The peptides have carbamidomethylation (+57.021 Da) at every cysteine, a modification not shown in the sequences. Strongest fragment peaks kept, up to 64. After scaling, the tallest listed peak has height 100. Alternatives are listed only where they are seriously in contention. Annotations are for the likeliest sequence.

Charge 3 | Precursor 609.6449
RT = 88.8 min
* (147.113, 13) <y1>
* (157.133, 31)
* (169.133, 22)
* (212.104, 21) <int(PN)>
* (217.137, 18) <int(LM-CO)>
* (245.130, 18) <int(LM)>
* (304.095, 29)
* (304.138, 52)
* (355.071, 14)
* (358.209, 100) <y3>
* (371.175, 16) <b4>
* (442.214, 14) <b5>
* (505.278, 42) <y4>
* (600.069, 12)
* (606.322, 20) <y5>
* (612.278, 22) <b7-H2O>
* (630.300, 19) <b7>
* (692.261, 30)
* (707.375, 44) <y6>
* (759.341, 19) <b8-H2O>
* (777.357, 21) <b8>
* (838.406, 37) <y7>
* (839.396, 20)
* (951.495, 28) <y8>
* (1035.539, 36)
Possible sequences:
  PAMAATSFVLMTTFPNK (near certain)
PTMs: none | Error: +1.2 ppm | Intensity explained: 65% | Bonds covered: 11 of 16 | From protein: NSFL1 cofactor p47 (NSFL1C, Q3SZC4) | Residues: 330-346 | Order taken from the database: P1-A4, T6-S7, P15-N16

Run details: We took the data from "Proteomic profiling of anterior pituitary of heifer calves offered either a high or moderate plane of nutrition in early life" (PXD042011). Organism of origin: Bos taurus. Recorded for this sample: material: anterior pituitary; time: 21 weeks of age. Protease used: trypsin. Instrument used: Q Exactive HF. Fragmentation used: HCD.